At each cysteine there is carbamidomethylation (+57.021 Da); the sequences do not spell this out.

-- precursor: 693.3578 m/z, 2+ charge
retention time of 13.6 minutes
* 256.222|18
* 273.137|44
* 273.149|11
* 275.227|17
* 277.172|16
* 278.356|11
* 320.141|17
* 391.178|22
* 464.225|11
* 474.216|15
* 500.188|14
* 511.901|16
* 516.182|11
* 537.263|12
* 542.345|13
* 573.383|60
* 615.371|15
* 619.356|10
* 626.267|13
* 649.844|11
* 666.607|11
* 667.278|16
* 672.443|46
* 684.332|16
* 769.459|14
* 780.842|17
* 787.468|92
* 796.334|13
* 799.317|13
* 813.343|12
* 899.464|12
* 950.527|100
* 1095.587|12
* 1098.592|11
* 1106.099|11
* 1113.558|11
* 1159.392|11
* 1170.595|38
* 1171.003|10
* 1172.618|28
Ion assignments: {"y8": 950.527, "y7": 787.468, "y5": 573.383, "y6": 672.443, "y10": 1170.595, "y7-H2O": 769.459, "b7": 813.343, "y9-H2O": 1095.587, "y11²⁺": 649.844}
Assignment: SQGYYDVATLLR (very strong)
Molecular formula: C62H96N16O20 | Calculated mass: 1384.6987 Da | Bonds covered: 6 of 11 | Species: Mus musculus | Neutral mass: 1384.701 Da | Residues whose order the peaks leave open: G3-Y4, A8-R12

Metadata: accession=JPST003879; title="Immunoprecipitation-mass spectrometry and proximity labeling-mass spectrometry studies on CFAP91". Sample origin: Mus musculus. The sample: method: nanoLC-MS/MS, timsTOF Pro. Proteins were cut into peptides with trypsin.